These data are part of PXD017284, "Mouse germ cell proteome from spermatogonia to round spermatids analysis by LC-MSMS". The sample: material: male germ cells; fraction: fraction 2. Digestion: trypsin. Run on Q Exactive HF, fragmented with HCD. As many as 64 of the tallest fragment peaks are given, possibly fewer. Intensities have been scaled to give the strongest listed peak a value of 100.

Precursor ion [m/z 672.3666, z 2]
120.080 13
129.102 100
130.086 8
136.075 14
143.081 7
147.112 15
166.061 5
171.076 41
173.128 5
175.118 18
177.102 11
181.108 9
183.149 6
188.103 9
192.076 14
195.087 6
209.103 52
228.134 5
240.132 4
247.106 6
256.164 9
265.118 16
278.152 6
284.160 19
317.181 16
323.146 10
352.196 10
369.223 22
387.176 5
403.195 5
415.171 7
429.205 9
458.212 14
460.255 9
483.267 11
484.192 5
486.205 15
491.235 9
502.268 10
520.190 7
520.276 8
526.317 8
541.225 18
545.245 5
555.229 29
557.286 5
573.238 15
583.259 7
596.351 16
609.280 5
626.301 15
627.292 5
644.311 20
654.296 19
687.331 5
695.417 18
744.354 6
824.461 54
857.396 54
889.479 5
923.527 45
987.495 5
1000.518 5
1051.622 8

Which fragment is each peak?
175.12 = y1 +R, 369.22 = y3 +PP, 483.27 = y4 +N, 596.35 = y5 +L, 695.42 = y6 +V, 824.46 = y7 +E, 923.53 = y8 +V, 1051.62 = y9 +K, 526.32 = y9 2+, 520.28 = b4, 352.20 = y3-NH3, 403.20 = b3-H2O, 502.27 = b4-H2O, 265.12 = a2, 136.08 = imm Y

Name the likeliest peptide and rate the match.
EYKVEVLNPPR (99%)

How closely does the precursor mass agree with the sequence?
Error in ppm: -4.4 (calculated m/z 672.3695).

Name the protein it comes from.
Ubiquitin-like domain-containing CTD phosphatase 1 (Ublcp1, Q8BGR9), residues 124 to 134.

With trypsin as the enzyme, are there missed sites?
Yes; the enzyme missed 1, after K3.